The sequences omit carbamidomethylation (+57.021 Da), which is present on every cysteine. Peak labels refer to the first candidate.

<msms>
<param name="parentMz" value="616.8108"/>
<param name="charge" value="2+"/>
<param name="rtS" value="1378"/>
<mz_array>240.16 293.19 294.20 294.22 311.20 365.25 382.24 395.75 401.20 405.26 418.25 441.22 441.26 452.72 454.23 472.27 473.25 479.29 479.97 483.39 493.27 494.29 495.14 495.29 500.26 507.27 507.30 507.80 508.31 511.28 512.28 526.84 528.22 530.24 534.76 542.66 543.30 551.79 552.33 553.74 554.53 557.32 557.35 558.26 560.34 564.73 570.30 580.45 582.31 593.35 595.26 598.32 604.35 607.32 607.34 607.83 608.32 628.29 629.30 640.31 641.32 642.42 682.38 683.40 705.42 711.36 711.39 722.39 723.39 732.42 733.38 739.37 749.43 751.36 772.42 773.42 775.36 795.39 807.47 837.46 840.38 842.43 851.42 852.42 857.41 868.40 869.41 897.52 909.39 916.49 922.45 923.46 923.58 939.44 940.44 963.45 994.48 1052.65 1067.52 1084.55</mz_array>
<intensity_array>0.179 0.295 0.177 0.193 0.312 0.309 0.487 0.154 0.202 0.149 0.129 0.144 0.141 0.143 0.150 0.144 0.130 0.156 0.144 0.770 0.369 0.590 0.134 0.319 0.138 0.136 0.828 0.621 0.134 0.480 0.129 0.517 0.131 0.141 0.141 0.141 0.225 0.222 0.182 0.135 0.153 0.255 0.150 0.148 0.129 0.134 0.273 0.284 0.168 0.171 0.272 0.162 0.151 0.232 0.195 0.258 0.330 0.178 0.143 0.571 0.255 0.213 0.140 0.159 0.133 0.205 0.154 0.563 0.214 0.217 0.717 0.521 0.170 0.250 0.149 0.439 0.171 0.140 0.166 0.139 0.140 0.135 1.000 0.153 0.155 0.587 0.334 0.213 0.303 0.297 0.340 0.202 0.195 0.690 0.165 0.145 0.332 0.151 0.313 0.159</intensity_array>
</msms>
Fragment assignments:
m/z 365.25: y3 +AKF
m/z 494.29: y4 +E
m/z 593.35: y5 +V
m/z 722.39: y6 +E
m/z 851.42: y7 +E
m/z 922.45: y8 +A
m/z 240.16: b2 +(pyro)-QK
m/z 311.20: b3 +A
m/z 382.24: b4 +A
m/z 511.28: b5 +E
m/z 640.31: b6 +E
m/z 739.37: b7 +V
m/z 868.40: b8 +E
m/z 939.44: b9 +A
m/z 1067.52: b10 +K
m/z 293.19: b3-H2O
m/z 493.27: b5-H2O
m/z 294.20: y2 or b3-NH3
m/z 607.83: prec-H2O²⁺
m/z 495.14: y4 13C
m/z 512.28: b5 13C
m/z 641.32: b6 13C
m/z 723.39: y6 13C
m/z 852.42: y7 13C
m/z 869.41: b8 13C
m/z 923.46: y8 13C
m/z 940.44: b9 13C
Proposed sequence: (pyro)-QKAAEEVEAKF (confidence 99%)
Explained intensity: 38%; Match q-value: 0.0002; Protein match: MICOS complex subunit MIC19 (CHCHD3, Q9NX63); Protein's organism: Homo sapiens; Precursor neutral mass: 1231.607 Da; Residues the ladder does not order: Q1-K2

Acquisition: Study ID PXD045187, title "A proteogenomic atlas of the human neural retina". The origin of the sample is Homo sapiens. Experimental condition: material: neural retina; clinical group: healthy (no visual impairment). Enzyme: chymotrypsin. Mass spectrometer used: timsTOF Pro 2. MS2 resolution: low (0.5 m/z tolerance).